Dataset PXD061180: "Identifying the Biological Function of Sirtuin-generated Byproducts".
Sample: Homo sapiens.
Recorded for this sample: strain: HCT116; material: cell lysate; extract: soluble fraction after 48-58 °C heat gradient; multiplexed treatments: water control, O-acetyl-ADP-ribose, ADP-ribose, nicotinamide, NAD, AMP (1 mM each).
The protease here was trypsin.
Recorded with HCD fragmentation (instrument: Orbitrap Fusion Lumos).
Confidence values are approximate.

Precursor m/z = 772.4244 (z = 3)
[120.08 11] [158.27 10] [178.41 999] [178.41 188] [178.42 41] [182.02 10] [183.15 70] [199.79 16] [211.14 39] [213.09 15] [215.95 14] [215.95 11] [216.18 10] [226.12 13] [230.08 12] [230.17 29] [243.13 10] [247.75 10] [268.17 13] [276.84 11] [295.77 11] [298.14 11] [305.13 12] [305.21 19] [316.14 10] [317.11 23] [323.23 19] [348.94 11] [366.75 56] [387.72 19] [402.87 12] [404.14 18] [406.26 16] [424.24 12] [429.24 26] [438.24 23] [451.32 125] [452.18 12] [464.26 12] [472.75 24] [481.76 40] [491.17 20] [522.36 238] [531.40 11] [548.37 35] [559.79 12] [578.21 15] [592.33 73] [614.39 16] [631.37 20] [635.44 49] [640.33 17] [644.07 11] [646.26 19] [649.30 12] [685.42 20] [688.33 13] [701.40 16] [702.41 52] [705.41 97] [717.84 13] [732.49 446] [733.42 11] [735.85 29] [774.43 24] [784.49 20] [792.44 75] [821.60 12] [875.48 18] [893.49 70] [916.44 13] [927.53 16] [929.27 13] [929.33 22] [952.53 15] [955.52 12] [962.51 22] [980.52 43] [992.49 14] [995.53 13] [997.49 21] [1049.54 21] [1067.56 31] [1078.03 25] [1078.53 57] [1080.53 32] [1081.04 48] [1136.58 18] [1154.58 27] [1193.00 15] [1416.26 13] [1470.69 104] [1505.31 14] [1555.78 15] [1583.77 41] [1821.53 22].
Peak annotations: 451.32 is y1 +K[TMTpro] | 522.36 is y2 +A | 635.44 is y3 +I | 732.49 is y4 +P | 366.75 is y4(2+) | 406.26 is b1 +[TMTpro]-T | 592.33 is b3 +GE | 705.41 is b4 +L | 792.44 is b5 +S | 893.49 is b6 +T | 980.52 is b7 +S | 1067.56 is b8 +S | 1154.58 is b9 +S | 1470.69 is b12 +SND | 1583.77 is b13 +I | 774.43 is b5-H2O | 875.48 is b6-H2O | 962.51 is b7-H2O | 1049.54 is b8-H2O | 1136.58 is b9-H2O | 952.53 is a7 | 1555.78 is a13 | 317.11 is internal-SND | 404.14 is internal-SSND | 305.21 is whole tag
Likeliest peptide: [TMTpro]-TGELSTSSSSNDIPIAK[TMTpro] 99%
Modified residues: a TMTpro tag on the N-terminus and a TMTpro tag on K17
Precursor mass error: +0.0 ppm
Share of listed intensity explained: 40%
Bond coverage: 13 of 16
Organism: Homo sapiens
Termini: one end was not made by the enzyme
Order taken from the database: G2-E3, S10-D12